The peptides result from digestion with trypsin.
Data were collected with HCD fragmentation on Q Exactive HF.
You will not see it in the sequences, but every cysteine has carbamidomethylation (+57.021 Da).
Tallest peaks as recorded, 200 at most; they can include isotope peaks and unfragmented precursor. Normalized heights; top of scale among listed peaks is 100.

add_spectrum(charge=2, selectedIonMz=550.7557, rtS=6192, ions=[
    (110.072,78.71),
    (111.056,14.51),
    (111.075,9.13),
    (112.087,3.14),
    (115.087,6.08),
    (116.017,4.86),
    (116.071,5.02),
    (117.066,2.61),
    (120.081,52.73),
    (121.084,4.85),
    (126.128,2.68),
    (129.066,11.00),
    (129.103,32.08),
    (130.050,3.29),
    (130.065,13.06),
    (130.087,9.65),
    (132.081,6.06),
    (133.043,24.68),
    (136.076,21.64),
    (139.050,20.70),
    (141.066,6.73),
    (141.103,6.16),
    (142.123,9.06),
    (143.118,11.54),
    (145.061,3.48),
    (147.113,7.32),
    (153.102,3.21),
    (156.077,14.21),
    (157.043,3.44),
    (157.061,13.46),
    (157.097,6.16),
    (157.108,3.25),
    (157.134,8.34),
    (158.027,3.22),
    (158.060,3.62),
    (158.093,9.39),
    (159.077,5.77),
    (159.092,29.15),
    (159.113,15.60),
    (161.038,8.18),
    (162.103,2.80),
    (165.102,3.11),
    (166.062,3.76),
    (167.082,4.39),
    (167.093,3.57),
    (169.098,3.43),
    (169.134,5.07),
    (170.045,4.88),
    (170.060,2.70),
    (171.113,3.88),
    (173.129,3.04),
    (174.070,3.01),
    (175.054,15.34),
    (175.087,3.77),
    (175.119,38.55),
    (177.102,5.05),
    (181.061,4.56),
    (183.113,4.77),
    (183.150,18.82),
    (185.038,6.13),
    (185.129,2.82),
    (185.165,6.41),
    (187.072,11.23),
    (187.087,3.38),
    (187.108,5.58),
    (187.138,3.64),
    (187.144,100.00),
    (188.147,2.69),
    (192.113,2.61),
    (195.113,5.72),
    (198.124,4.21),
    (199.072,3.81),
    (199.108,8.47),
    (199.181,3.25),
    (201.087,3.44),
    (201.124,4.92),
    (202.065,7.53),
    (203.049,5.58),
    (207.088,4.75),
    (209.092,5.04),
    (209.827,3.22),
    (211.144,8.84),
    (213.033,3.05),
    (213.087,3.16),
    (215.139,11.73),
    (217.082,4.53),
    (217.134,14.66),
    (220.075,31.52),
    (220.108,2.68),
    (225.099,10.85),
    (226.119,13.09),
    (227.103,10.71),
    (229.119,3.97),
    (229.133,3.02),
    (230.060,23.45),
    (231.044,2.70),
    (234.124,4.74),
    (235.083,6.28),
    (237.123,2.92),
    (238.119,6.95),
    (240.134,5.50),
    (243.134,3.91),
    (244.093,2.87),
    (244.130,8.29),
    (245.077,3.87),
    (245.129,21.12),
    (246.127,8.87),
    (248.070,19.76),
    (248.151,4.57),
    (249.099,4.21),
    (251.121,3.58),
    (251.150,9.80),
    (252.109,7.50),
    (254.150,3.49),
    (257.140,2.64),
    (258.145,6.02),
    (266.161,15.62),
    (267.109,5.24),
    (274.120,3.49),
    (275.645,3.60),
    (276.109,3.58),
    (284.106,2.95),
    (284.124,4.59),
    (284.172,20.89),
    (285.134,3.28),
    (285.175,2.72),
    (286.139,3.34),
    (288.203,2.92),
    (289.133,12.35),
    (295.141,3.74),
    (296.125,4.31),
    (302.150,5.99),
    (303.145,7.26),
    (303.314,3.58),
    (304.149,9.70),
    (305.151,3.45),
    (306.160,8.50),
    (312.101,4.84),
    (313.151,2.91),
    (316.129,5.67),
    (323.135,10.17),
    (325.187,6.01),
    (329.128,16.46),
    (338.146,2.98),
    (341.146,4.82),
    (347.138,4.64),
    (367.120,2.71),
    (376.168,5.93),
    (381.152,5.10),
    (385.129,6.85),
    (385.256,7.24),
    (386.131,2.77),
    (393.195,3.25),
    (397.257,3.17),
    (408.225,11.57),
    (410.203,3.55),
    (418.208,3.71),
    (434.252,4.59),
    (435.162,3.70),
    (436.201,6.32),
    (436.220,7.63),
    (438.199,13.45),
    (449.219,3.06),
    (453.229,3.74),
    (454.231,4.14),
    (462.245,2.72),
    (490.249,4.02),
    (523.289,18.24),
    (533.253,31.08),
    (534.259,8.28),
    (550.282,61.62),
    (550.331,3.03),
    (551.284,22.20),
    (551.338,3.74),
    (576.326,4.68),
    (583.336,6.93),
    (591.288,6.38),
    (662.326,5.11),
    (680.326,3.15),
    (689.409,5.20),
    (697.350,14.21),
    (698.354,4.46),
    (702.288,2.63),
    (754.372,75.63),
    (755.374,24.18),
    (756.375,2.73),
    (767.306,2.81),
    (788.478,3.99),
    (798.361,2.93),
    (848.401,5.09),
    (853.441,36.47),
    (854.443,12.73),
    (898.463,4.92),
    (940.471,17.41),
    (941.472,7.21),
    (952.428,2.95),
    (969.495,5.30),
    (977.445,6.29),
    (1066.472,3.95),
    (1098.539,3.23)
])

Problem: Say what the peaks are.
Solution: Imm-R-17 112.087; Imm-F 120.081; Imm-F iso1 121.084; a1 133.043; y1-18 157.108; y1-17 158.093; y1 175.119; a2 220.075; int SVG-18 226.119; b2-18 230.060; int SVG 244.130; b2 248.070; y4^2 275.645; y2-17 289.133; int GFP 302.150; y2 306.160; b3-18 329.128; b3 347.138; int PFM 376.168; y3-17 436.201; int GFPF 449.219; y3 453.229; y4-17 533.253; y4-17 iso1 534.259; y5-17 680.326; y5 697.350; y5 iso1 698.354; y6 754.372; y6 iso1 755.374; y6 iso2 756.375; y7 853.441; y7 iso1 854.443; y8 940.471; y8 iso1 941.472

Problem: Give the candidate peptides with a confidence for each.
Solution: CSVGFPFMR
Reliability: very strong, 99%
Alternatives: n/a
Likely co-fragmented peptide: TLGSVGEPINHEAWEWLHK, 4+, precursor 551.53. Ions: y1 147.113; b2 215.139; y2 284.172; y3 397.257; y4 583.336; y6 898.463; y7 969.495; y8 1098.539